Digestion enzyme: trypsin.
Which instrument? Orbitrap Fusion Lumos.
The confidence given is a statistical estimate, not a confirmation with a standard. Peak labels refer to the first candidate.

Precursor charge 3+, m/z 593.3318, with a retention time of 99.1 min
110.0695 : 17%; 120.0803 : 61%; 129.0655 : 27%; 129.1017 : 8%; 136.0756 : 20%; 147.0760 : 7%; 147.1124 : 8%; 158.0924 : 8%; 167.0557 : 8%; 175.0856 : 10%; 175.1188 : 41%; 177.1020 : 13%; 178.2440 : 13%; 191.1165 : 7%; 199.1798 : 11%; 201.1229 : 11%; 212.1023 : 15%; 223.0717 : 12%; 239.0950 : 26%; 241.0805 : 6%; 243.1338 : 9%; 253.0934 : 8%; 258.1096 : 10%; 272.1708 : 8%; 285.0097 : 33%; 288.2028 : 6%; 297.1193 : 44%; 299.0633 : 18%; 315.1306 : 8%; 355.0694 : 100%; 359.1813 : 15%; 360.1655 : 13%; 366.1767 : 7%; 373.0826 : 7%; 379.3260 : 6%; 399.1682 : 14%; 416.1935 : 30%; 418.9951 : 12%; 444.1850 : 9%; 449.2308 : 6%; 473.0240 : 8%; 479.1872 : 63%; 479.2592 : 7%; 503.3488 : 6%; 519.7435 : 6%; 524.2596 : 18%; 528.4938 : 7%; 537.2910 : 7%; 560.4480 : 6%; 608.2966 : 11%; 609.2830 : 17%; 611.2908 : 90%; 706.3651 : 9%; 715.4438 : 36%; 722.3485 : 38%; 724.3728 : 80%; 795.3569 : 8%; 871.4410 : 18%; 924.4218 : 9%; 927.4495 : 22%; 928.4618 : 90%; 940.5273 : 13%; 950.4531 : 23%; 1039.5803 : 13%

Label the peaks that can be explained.
y1 at 175.1188 | y2 at 288.2028 | y7 at 715.4438 | b2 at 253.0934 | b3 at 366.1767 | b4 at 479.2592 | b5 at 608.2966 | b6 at 722.3485 | b8 at 950.4531 | y1-NH3 at 158.0924 | H immonium at 110.0695

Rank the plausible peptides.
HDIIENIDIGGVTLLR, almost certain